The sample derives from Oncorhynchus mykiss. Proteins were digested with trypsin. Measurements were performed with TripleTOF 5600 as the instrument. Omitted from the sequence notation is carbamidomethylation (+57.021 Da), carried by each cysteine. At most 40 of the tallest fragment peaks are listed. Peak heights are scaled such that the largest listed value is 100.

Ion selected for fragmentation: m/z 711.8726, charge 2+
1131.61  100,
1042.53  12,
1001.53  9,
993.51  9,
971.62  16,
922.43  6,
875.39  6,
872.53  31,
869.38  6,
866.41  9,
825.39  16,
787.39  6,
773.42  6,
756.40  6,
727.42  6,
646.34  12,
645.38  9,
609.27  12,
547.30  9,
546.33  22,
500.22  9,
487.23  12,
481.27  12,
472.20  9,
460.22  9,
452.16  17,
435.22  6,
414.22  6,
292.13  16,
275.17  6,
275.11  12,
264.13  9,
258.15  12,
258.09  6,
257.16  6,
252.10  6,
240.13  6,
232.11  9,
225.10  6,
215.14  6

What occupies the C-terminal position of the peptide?
Residue: lysine (K).

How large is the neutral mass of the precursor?
Neutral mass: 1421.731 Da; formula: (m/z − 1.00728) × 2.

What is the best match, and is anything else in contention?
YQCVVQVTGIQK (99%)

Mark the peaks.
1131.61 [y10], 872.53 [y8], 546.33 [y5], 452.16 [b3], 292.13 [b2], 258.15 [y2-NH3], 487.23 [internal QCVV], 275.11 [b2-NH3], 645.38 [y6], 264.13 [a2], 257.16 [y2-H2O], 275.17 [y2]